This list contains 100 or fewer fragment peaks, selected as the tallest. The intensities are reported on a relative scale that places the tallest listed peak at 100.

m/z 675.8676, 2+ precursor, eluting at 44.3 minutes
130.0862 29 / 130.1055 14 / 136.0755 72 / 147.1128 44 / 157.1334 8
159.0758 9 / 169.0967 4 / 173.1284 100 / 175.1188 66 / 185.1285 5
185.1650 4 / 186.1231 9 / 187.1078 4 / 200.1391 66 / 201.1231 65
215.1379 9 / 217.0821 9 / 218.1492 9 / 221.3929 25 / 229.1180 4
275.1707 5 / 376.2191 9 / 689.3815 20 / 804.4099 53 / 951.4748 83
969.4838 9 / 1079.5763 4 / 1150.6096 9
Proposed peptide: SIAKFDQ(+0.98)ALTGAK
Confidence: fairly high, 95%
Alternative assignments: none
Modifications: deamidation on Q7
Formula: C60H99N15O20
Calculated monoisotopic mass: 1349.7191 Da
Mass error: +1.2 ppm
Backbone bonds with an ion: 9 of 12
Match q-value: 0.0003
Neutral mass: 1349.721 Da
Order not fixed by the main ion series: S1-I2, Q7-L9
Assigned peaks: y1-NH3 130.0862, y1 147.1128, internal IA-CO 157.1334, internal TG 159.0758, a2 173.1284, internal IA 185.1285, y2-H2O 200.1391, b2 201.1231, internal LT 215.1379, y2 218.1492, y3 275.1707, y4 376.2191, y7 689.3815, y8 804.4099, y9 951.4748, y10 1079.5763, y11 1150.6096

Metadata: Proteolysis was carried out with trypsin. Spectrometer: Q Exactive.